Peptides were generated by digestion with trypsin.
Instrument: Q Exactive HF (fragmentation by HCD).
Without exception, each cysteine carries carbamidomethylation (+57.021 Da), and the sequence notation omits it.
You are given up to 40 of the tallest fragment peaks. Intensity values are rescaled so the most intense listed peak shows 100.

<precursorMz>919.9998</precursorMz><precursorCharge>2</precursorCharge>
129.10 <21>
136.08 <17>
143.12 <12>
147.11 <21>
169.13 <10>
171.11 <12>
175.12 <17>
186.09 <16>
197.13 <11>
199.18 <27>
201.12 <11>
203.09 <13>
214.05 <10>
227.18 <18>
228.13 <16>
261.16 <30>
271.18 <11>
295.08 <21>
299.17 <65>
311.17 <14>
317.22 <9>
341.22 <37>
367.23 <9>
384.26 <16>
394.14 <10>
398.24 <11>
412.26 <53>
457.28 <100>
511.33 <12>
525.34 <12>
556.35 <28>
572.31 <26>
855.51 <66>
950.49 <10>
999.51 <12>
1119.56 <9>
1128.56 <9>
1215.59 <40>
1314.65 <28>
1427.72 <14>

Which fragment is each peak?
y1 147.11; y2 261.16; y4 457.28; y5 572.31; y9 999.51; y10 1128.56; y11 1215.59; y12 1314.65; b2 227.18; b3 341.22; b4 412.26; b5 525.34; y1-H2O 129.10; a2 199.18; a4 384.26; internal-PV-CO 169.13; internal-NA 186.09; internal-PV 197.13; internal-IN 228.13; internal-INA 299.17; internal-PVN 311.17; internal-NALV 398.24

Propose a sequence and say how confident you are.
1) IINALVSENAEIDPVNK, probability 99%

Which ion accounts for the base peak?
What appears at m/z 457.28 is y4, namely the last 4 residues (PVNK), charge 1+.

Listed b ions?
b2, b3, b4 and b5.